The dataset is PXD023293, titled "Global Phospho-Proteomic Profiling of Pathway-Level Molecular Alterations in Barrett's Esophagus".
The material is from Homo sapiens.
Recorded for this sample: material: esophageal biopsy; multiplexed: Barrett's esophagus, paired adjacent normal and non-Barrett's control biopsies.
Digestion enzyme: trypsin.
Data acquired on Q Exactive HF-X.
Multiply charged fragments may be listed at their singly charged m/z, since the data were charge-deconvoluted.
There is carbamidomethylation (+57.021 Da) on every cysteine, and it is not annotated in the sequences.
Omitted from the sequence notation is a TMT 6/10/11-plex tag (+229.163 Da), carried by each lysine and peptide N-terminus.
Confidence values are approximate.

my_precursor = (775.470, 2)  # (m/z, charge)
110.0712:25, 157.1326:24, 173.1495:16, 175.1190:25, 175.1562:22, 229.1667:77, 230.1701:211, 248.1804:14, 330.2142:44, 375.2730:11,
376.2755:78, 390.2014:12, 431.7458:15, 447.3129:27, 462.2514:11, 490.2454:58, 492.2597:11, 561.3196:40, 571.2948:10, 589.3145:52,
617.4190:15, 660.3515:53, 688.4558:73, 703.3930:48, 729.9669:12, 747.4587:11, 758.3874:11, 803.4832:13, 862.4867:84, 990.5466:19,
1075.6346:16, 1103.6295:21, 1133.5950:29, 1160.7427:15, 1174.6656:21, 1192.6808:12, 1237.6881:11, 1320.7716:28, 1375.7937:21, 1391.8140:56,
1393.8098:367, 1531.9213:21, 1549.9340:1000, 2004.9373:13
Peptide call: CKDAGLAK (highly likely)
Molecular formula: C59[13C]12H123N14[15N]3O18S | Monoisotopic mass: 1548.9266 Da | Share of listed intensity explained: 59% | Precursor neutral mass: 1548.925 Da
Peak annotations:
230.17 → tag ion
376.28 → y1
390.20 → b1
447.31 → y2
617.42 → y4
688.46 → y5
747.46 → b2
803.48 → y6
862.49 → b3
990.55 → b5
1075.63 → a6
1103.63 → b6
1160.74 → y7
1174.67 → b7
1549.93 → precursor